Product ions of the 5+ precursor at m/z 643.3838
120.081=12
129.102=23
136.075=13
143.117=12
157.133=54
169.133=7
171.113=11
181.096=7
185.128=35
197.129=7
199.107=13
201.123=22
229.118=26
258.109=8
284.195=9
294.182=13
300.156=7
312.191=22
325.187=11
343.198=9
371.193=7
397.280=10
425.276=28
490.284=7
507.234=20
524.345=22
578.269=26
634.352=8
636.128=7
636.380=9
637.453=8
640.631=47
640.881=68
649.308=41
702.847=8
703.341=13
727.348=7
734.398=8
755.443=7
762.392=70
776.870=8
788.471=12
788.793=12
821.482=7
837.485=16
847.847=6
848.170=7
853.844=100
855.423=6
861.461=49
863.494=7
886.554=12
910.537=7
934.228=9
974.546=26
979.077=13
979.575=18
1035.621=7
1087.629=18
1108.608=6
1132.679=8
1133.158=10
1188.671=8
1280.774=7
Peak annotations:
- 129.10: y1-H2O
- 136.08: Imm-Y
- 157.13: a2
- 185.13: b2
- 258.11: int EAG
- 284.20: b3
- 300.16: int VEA
- 371.19: int EAGI
- 397.28: int IGLL
- 490.28: y9^2
- 636.38: b7-H2O
- 755.44: y21^3
- 788.47: b23^3
- 821.48: y23^3
- 837.49: y15^2
- 853.84: y24^3
- 910.54: y26^3
- 934.23: y27^3
- 979.08: y18^2
- 979.58: y9
- 1035.62: y19^2
- 1108.61: y10
- 1132.68: y21^2
Rank 1: AIVEAGIPVVGHIGLLPQKVLEEGGYKIKGK (high)
Elemental formula: C149H250N38O40
Theoretical neutral mass: 3211.8697 Da
Precursor error: +4.0 ppm
Matched intensity: 35%
Bond coverage: 13 of 30
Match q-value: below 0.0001
From protein: 3-methyl-2-oxobutanoate hydroxymethyltransferase (panB, B2UME9)
Organism: Akkermansia muciniphila

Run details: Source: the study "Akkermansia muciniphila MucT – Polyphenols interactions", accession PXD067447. The sample was taken from Akkermansia muciniphila ATCC BAA-835. Sample conditions: strain: MucT (ATCC BAA-835); material: cells; medium: basal medium; treatment: vehicle control; time: 12 h. For digestion, trypsin was used. Recorded with HCD fragmentation (instrument: Orbitrap Exploris 480).